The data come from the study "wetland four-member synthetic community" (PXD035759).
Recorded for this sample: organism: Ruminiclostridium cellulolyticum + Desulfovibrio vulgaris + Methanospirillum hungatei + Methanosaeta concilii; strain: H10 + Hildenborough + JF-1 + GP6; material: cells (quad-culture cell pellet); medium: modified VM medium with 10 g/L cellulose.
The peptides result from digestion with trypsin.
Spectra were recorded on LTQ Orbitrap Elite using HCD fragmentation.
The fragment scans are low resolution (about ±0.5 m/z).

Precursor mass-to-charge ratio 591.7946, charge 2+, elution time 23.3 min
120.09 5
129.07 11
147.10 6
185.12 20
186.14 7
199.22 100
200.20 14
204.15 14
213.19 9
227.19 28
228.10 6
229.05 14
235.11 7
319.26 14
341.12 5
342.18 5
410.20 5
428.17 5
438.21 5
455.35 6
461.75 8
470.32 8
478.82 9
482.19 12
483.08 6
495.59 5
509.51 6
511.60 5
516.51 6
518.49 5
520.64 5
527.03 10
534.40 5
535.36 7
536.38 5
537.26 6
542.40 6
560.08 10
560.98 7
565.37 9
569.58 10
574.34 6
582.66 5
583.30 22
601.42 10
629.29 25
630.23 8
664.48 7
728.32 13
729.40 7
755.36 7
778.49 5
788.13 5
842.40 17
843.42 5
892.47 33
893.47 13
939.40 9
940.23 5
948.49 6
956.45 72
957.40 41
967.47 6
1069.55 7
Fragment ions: 147.10 y1 +K; 204.15 y2 +G; 319.26 y3 +D; 482.19 y4 +Y; 629.29 y5 +M[Oxidation]; 728.32 y6 +V; 842.40 y7 +N; 956.45 y8 +N; 478.82 y8++; 1069.55 y9 +I; 535.36 y9++; 227.19 b2 +LI; 341.12 b3 +N; 455.35 b4 +N; 129.07 y1-H2O; 939.40 y8-NH3; 438.21 b4-NH3; 537.26 b5-NH3; 199.22 a2; 630.23 y5 M+1; 729.40 y6 M+1; 843.42 y7 M+1; 940.23 y8-NH3 M+1; 957.40 y8 M+1
Top candidate: LINNVM[Oxidation]YDGK 99%
Chemical formula: C51H83N13O17S; Calculated monoisotopic mass: 1181.5751 Da; Source protein: Small ribosomal subunit protein uS7 (rpsG, B8I5N6); Location: 26-35; Organism: Ruminiclostridium cellulolyticum; Precursor neutral mass: 1181.575 Da; Stretches of unproven order: none